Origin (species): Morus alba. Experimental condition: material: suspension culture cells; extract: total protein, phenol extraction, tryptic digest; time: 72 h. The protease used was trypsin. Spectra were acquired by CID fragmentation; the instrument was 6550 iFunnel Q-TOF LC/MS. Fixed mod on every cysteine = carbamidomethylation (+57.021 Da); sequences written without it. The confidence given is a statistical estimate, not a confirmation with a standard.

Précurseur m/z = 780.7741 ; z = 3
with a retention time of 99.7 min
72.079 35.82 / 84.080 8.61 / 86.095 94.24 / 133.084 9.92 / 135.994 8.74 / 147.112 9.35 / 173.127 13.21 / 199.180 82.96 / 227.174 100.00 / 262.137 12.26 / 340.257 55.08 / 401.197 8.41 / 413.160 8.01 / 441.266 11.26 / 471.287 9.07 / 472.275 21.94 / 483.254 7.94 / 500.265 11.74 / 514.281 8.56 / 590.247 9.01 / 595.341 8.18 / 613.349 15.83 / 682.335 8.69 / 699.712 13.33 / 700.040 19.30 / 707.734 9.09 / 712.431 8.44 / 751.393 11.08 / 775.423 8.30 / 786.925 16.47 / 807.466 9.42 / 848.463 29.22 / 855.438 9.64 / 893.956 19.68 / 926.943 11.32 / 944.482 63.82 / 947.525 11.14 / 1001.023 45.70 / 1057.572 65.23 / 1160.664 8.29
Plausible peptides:
1. LILLTDVAGILEDREDAGSLVK: 90%
Modifications: none
Elemental formula: C103H178N26O35
Precursor mass error: +2.4 ppm
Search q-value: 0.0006
Protein match: acetylglutamate kinase (L484_014915, W9QZE4)
Protein positions: 268-289
Order not fixed by the main ion series: D6-A8, G9-V21
Peak annotations: Imm-V 72.08, Imm-K-NH3 84.08, Imm-L/I 86.10, y1 147.11, a2 199.18, b2 227.17, b3 340.26, y8-NH3++ 401.20, y14++ 751.39, y17++ 893.96, y18++ 944.48, y19++ 1001.02, y20++ 1057.57